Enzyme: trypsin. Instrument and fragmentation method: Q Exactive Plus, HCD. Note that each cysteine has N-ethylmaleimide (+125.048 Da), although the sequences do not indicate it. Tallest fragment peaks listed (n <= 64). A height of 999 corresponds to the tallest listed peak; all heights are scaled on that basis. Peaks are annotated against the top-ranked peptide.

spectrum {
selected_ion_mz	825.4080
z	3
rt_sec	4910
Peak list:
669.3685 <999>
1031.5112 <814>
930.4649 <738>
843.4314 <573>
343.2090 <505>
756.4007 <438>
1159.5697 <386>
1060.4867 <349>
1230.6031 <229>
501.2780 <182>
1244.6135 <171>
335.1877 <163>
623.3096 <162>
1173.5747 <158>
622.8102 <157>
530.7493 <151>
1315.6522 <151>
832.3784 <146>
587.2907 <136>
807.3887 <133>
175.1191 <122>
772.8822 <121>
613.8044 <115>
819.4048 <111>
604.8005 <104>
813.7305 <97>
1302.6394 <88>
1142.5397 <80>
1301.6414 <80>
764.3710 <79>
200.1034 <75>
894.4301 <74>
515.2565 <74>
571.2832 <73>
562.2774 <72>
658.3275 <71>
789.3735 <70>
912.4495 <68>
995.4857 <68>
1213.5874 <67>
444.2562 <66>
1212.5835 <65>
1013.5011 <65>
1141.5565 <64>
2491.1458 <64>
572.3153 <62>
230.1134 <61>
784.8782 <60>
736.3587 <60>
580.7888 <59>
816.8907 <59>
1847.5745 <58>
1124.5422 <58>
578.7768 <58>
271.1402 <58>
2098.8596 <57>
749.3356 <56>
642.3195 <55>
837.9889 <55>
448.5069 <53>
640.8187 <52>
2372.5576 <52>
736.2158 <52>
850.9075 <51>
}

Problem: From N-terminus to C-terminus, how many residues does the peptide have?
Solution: Length: 25 residues.

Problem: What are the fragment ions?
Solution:
175.1191,y1+ +R
343.2090,y3+ +PA
444.2562,y4+ +T
501.2780,y5+ +G
572.3153,y6+ +A
669.3685,y7+ +P
335.1877,y7++
756.4007,y8+ +S
843.4314,y9+ +S
930.4649,y10+ +S
1031.5112,y11+ +T
1159.5697,y12+ +Q
1230.6031,y13+ +A
1301.6414,y14+ +A
515.2565,b5+
832.3784,b8+ +STE
1060.4867,b10+ +VE
530.7493,b10++
1173.5747,b11+ +L
587.2907,b11++
1244.6135,b12+ +A
622.8102,b12++
1315.6522,b13+ +A
658.3275,b13++
772.8822,b15++ +QT
912.4495,y10-H2O+
1013.5011,y11-H2O+
1141.5565,y12-H2O+
1142.5397,y12-NH3+
571.2832,y12-H2O++
1213.5874,y13-NH3+
642.3195,y14-H2O++
578.7768,b11-NH3++
613.8044,b12-H2O++
764.3710,b15-NH3++
807.3887,b16-H2O++
850.9075,b17-H2O++
894.4301,b18-H2O++
819.4048,prec-H2O+++
200.1034,int AQ
230.1134,int QT
271.1402,int AAQ
623.3096,b12++ 13C
1302.6394,y14+ 13C

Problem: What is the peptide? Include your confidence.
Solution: GSNKQSTEVELAAQTSSSPAGTPAR 0.99